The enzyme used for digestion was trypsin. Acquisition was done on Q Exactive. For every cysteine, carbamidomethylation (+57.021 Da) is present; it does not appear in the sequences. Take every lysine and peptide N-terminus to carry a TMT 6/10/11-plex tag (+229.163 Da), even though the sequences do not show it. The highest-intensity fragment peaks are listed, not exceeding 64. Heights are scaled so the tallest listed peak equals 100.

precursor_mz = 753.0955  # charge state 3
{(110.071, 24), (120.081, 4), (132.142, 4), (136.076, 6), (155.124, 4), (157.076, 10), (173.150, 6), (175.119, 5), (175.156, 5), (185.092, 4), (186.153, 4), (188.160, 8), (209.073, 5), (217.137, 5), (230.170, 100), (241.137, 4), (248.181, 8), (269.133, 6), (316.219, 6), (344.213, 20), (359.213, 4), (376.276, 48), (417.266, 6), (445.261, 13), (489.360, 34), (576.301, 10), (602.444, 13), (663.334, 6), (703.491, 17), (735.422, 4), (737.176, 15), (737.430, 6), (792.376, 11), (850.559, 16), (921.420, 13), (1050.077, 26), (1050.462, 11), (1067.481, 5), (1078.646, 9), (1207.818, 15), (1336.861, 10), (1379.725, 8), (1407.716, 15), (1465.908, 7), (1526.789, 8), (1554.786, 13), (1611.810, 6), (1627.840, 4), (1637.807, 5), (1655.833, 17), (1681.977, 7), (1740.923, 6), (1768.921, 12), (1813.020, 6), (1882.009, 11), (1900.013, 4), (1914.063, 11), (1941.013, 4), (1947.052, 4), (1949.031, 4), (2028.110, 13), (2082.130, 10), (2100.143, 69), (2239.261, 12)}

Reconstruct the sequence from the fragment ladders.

In neutral form, the 3+ precursor at m/z 753.0955 has a mass of 2256.265 Da.

y ions: C-terminus first, starting mass water plus a proton (19.018):
y1 376.276: +357.258 = K(+229.16)
y2 489.360: +113.084 = L/I
y3 602.444: +113.084 = L/I
y4 703.491: +101.047 = T
y5 850.559: +147.068 = F
y6 1207.818: +357.259 = K(+229.16)
y7 1336.861: +129.043 = E
y8 1465.908: +129.047 = E
y10 1681.977: +216.069 = possibly D + T, or E + S
y11 1813.020: +131.043 = M
y12 1914.063: +101.043 = T
Remainder from the last y ion to MH+: 343.21 = N with the terminal +229.16

b series read N-terminus first; origin at a proton (1.007):
b1 344.213: +343.206 = N with the terminal +229.16
b2 445.261: +101.048 = T
b3 576.301: +131.040 = M
b4 663.334: +87.033 = S
b5 792.376: +129.042 = E
b6 921.420: +129.044 = E
b7 1050.462: +129.042 = E
b8 1407.716: +357.254 = K(+229.16)
b9 1554.786: +147.070 = F
b10 1655.833: +101.047 = T
b11 1768.921: +113.088 = L/I
b12 1882.009: +113.088 = L/I
Between the last b ion and the whole peptide (MH+ - H2O): 357.25 = K(+229.16)

NTMSEEEKFTIIK, calculated mass 2256.264 Da, is the peptide that was matched. The masses do not tell L from I, so that choice is not read from the ladders.

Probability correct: 0.99
Identified fragments:
120.081 Imm-F
230.170 tag ion
316.219 a1+
344.213 b1+
376.276 y1+
417.266 a2+
445.261 b2+
489.360 y2+
576.301 b3+
602.444 y3+
663.334 b4+
703.491 y4+
735.422 internal-EKFT
792.376 b5+
850.559 y5+
921.420 b6+
1050.462 b7+
1207.818 y6+
1336.861 y7+
1379.725 a8+
1407.716 b8+
1465.908 y8+
1526.789 a9+
1554.786 b9+
1627.840 a10+
1655.833 b10+
1681.977 y10+
1740.923 a11+
1768.921 b11+
1813.020 y11+
1882.009 b12+
1914.063 y12+